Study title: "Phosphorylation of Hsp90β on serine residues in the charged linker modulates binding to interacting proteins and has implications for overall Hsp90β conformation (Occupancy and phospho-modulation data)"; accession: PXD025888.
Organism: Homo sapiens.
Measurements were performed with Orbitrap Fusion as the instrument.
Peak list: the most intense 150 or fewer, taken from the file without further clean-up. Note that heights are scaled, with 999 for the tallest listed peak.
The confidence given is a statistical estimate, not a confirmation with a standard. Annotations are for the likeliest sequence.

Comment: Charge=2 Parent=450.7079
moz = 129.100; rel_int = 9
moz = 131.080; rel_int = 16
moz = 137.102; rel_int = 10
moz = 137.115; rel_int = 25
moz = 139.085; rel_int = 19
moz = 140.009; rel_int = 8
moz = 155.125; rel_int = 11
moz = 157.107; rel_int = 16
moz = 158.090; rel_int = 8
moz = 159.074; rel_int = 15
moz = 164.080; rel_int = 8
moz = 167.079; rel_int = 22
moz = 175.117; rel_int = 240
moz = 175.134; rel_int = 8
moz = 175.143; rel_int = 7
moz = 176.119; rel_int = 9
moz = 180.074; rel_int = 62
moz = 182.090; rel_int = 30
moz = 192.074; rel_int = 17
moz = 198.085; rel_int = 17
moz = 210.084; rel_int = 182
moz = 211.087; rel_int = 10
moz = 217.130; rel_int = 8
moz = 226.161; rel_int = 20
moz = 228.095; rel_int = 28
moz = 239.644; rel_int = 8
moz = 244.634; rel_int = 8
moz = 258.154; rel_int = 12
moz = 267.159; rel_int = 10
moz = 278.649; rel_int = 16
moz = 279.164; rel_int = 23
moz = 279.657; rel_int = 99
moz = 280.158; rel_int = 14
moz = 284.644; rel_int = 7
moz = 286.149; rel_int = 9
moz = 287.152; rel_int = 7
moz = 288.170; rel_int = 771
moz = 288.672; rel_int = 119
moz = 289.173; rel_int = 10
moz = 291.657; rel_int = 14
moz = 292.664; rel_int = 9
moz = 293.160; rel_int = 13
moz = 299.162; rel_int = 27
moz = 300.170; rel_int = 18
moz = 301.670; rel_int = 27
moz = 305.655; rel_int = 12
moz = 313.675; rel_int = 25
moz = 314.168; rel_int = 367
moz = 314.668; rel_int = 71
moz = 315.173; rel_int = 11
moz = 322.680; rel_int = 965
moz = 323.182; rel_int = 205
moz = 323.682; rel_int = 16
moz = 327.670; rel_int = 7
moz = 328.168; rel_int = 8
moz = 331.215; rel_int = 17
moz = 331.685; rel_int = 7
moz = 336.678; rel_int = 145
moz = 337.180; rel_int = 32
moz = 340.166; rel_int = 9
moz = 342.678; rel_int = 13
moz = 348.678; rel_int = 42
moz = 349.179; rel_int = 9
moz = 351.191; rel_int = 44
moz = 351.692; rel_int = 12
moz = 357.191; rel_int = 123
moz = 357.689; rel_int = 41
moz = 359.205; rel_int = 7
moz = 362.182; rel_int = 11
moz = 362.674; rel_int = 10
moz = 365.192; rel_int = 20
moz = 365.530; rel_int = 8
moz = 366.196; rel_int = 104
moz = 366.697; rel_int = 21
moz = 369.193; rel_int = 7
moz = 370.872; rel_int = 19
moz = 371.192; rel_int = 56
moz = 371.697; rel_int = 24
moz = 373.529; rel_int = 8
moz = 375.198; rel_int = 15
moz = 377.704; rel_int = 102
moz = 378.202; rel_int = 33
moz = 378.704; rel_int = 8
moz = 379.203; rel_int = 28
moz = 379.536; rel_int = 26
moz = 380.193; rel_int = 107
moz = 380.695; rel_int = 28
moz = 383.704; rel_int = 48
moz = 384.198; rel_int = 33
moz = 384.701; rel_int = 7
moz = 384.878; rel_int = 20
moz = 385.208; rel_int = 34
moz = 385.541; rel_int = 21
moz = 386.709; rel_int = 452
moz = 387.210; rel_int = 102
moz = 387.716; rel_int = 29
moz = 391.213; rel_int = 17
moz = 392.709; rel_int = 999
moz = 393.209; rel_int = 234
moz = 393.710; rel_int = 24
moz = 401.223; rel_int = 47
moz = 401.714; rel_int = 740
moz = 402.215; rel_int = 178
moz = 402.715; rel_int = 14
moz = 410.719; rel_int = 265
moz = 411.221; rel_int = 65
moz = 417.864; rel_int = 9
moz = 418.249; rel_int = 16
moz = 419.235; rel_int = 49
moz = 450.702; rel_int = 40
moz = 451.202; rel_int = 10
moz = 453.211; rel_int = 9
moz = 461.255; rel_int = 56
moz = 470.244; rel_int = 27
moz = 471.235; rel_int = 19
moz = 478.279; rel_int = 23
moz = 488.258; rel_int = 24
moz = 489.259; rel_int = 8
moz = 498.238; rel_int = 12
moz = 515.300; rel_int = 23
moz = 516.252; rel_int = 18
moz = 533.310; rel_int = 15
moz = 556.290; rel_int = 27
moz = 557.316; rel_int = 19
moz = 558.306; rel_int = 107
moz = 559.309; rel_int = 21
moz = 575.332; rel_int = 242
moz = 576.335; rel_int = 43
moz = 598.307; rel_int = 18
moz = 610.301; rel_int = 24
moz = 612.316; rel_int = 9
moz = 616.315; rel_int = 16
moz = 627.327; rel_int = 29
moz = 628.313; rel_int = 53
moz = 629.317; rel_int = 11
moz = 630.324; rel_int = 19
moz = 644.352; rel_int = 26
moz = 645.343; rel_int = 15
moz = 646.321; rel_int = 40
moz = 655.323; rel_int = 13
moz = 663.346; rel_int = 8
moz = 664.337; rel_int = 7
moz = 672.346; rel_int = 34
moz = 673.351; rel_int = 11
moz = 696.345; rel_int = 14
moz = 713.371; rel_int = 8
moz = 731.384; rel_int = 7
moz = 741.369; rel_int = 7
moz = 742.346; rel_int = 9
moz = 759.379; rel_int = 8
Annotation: a2 at 131.080; y1-H2O at 157.107; y1-NH3 at 158.090; b2 at 159.074; y1 at 175.117; y1 13C at 176.119; b3-H3PO4 at 228.095; y4-NH3++ at 279.657; y4-NH3++ 13C at 280.158; y4++ at 288.170; y4++ 13C at 288.672; y4++ 13C2 at 289.173; y5-H3PO4++ at 322.680; y5-H3PO4++ 13C at 323.182; y5-H3PO4++ 13C2 at 323.682; y2 at 331.215; y6-H3PO4++ at 366.196; y6-H3PO4++ 13C at 366.697; internal PFR at 401.223; prec-H3PO4++ at 401.714; prec-H3PO4++ 13C at 402.215; prec-H3PO4++ 13C2 at 402.715; prec++ at 450.702; prec++ 13C at 451.202; y3-NH3 at 461.255; y3 at 478.279; y4-H2O at 557.316; y4-NH3 at 558.306; y4-NH3 13C at 559.309; y4 at 575.332; y4 13C at 576.335; b6-H3PO4 at 628.313; b6-H3PO4 13C at 629.317; y5-H3PO4 at 644.352; y6-H3PO4 at 731.384
Candidates, best first: {"ASS[Phospho]PFRR": 0.95}
Mass error: -0.2 ppm | Intensity explained: 46% | Backbone bonds with an ion: 5 of 6 | Protein match: Nucleolar and coiled-body phosphoprotein 1 (NOLC1, Q14978) | Position in protein: 621-627 | Neutral mass: 899.401 Da